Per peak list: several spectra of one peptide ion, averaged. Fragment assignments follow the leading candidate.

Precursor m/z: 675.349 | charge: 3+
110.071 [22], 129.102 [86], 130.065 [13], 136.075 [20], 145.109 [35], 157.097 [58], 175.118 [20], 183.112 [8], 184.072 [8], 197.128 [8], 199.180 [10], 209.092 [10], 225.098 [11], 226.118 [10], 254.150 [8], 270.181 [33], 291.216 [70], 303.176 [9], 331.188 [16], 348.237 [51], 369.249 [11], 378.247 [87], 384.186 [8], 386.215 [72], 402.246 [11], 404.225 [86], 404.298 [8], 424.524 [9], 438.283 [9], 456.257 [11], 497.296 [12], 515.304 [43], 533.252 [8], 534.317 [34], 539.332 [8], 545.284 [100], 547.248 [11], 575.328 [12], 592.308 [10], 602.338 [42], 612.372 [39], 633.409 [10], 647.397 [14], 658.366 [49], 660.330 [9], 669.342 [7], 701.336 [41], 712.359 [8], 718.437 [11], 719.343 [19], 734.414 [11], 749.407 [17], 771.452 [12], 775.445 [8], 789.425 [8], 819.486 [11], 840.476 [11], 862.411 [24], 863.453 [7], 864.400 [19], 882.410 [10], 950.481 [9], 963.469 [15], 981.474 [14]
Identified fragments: y1 +K(+144.10) (291.216), y2 +S (378.247), y3 +H (515.304), y4 +S (602.338), y5 +F (749.407), y6 +N (863.453), y7 +S (950.481), b1 +(+144.10)-W (331.188), b3 +VD (545.284), b4 +L (658.366), b5 +L (771.452), y3-H2O (497.296), b6-H2O (840.476), prec-H2O 3+ (669.342), H immonium (110.071), tag ion (145.109)
Candidates:
1. (+144.10)-WVDLLSSESNFSHSK(+144.10), probability 0.99
Calculated monoisotopic mass: 2023.0254 Da | Explained intensity: 36%

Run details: Source organism: Plasmodium falciparum. The peptide ions were fragmented by HCD.